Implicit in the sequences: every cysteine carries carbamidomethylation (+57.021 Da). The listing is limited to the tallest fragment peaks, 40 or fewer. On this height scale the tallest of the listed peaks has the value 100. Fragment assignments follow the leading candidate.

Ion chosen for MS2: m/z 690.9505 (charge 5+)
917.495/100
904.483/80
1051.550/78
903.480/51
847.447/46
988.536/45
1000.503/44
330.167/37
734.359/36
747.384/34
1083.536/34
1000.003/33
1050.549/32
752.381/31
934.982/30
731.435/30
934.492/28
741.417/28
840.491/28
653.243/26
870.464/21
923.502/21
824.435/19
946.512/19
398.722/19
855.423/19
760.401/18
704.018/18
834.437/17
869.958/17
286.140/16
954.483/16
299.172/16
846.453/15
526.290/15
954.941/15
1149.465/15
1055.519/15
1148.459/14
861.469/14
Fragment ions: y14(2+) 834.437, y15(2+) +A 869.958, y16(2+) +E 934.492, y17(2+) +M 1000.003, y20(3+) +GAQ 752.381, b3 +LQG 299.172, b8 855.423, b10 +LD 1083.536, y18-NH3(2+) 1055.519, y15(2+)+i 870.464, y17(2+)+i 1000.503
Shortlist:
* LQGLQEEGLDLGAQMEAARPLVQENPNHQHK [0.90]
Mods: none
Calculated mass: 3449.7110 Da
Mass error: +1.5 ppm
Backbone bonds with an ion: 8 of 30
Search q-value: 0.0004
Taxon: Homo sapiens
Precursor neutral mass: 3449.716 Da

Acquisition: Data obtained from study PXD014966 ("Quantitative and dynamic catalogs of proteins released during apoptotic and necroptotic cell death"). The sample comes from Homo sapiens. Recorded for this sample: time: 7 h; method: label-free. enzyme=trypsin. The experiment used HCD for fragmentation.